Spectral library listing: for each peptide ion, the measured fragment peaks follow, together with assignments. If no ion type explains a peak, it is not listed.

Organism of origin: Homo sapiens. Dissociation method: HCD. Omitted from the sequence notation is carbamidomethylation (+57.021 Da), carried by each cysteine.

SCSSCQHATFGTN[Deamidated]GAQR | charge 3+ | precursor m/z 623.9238
[
101.0706  37 [Imm-Q]
110.0713  49 [Imm-H]
120.0802  52 [Imm-F]
129.0656  48 [internal GA]
133.0425  65 [Imm-C(cam)]
175.1198  78 [y1]
220.0754  337 [a2]
244.0926  111 [internal N[Deamidated]GA]
248.0701  382 [b2]
257.1252  59 [internal GAQ]
317.0924  36 [b3-H2O]
324.1613  45 [y6++]
335.1040  60 [b3]
417.1993  31 [y8-H2O++]
431.2349  161 [y4]
459.6672  38 [b8++]
546.2643  217 [y5]
580.7829  61 [y11++]
594.9194  38 [y16+++]
647.3128  116 [y6]
704.3308  253 [y7]
768.3365  230 [y14++]
802.8469  158 [y15-H2O++]
811.8527  999 [y15++]
851.3997  149 [y8]
891.8690  119 [y16++]
952.4491  241 [y9]
1023.4843  190 [y10]
]
How sure: 98%